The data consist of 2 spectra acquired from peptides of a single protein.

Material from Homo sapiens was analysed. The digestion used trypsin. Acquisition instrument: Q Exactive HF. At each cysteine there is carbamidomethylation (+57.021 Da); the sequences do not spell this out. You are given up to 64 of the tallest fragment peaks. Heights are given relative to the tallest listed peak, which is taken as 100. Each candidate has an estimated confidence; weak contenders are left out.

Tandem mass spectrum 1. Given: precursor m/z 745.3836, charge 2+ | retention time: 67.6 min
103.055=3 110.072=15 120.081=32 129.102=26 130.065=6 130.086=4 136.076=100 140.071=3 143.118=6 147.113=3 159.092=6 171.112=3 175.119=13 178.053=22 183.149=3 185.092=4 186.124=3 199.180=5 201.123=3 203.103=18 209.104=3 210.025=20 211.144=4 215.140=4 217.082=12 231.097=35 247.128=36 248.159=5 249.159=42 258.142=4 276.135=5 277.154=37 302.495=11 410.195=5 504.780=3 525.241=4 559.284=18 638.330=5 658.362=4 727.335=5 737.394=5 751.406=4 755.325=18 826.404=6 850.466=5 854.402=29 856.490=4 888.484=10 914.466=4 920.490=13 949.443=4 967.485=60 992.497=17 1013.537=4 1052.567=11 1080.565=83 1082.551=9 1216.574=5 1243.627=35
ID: TEVSSNHVLIYLD
ID confidence: 0.95
Identified fragments:
136.076	imm Y
1080.565	b10
967.485	b9
249.159	internal IY-CO
277.154	internal IY
247.128	y2
231.097	b2
1243.627	b11
854.402	b8
203.103	a2
755.325	b7
110.072	imm H
1052.567	a10
826.404	a8
727.335	a7
410.195	y3

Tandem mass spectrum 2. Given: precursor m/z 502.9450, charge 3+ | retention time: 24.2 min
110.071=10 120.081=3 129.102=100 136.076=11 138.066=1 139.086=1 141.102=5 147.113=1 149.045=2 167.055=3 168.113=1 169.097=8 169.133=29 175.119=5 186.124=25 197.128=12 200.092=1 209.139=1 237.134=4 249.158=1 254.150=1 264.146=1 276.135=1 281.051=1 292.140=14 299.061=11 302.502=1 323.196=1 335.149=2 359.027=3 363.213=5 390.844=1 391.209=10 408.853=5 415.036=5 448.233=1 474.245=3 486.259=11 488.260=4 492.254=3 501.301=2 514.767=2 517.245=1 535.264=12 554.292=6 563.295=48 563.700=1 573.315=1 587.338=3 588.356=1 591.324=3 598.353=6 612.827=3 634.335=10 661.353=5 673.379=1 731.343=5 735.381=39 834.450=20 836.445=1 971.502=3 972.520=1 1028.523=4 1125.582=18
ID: GKPVPGHVTVSICR
ID confidence: 0.99
Identified fragments:
563.295	y10(2+)
735.381	y6
169.133	internal PV-CO
186.124	b2
834.450	y7
1125.582	y10
292.140	internal PGH
535.264	y4
197.128	internal PV
486.259	y8(2+)
391.209	internal VPGH
634.335	y5
110.071	imm H
169.097	b2-NH3
554.292	y10-H2O(2+)
175.119	y1
661.353	y12(2+)
488.260	internal PVPGH
1028.523	y9
237.134	internal HV
591.324	internal PGHVTV
971.502	y8
612.827	y11(2+)
492.254	internal PGHVT
335.149	y2
514.767	y9(2+)
448.233	y3
673.379	b7
254.150	internal VPG
209.139	internal HV-CO
168.113	b2-H2O

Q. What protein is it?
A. Alpha-2-macroglobulin (A2M, P01023).

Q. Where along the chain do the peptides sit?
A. GKPVPGHVTVSICR (257-270), TEVSSNHVLIYLD (1408-1420).

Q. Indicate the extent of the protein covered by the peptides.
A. The protein has 1474 residues and they cover 27 of them (2%).